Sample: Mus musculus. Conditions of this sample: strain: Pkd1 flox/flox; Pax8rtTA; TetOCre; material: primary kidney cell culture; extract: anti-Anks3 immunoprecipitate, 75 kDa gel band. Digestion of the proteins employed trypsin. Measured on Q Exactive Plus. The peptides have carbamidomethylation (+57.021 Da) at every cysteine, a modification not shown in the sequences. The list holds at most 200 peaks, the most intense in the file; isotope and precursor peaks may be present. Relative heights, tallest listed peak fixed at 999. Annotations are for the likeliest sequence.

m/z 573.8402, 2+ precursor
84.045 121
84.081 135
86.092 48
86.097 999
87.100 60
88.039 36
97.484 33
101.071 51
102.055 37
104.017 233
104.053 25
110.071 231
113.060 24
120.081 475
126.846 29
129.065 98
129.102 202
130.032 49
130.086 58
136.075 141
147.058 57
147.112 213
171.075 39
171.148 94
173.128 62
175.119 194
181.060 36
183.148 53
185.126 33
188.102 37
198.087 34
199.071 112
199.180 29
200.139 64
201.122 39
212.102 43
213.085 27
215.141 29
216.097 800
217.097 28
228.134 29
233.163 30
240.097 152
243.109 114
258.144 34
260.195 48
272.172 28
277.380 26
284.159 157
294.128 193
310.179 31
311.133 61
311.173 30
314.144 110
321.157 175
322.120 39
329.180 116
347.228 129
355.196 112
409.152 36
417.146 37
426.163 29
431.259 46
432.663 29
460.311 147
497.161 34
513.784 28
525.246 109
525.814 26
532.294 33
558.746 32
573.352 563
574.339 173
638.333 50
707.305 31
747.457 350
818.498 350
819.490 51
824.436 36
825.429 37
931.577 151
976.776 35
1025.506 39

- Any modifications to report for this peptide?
  No.

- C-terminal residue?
  That is lysine (K).

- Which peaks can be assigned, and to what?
  y1 +K 147.11, y2 +L 260.20, y3 +S 347.23, y4 +L 460.31, y7 +STV 747.46, y8 +A 818.50, y9 +L 931.58, b2 +TN 216.10, b3 +L 329.18, y1-H2O 129.10, y1-NH3 130.09, b2-H2O 198.09, b2-NH3 199.07, b3-H2O 311.17, a2 188.10, internal-TV-CO 173.13, internal-LA 185.13, internal-NL-CO 200.14, internal-TV 201.12, internal-NL 228.13, imm K-NH3 84.08, imm L/I 86.10, imm L/I isotope 87.10

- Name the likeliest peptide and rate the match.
  TNLASTVLSLK
Confidence: 99%

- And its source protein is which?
  ATP-dependent RNA helicase DHX8 (Dhx8, A2A4P0), residues 947 to 957.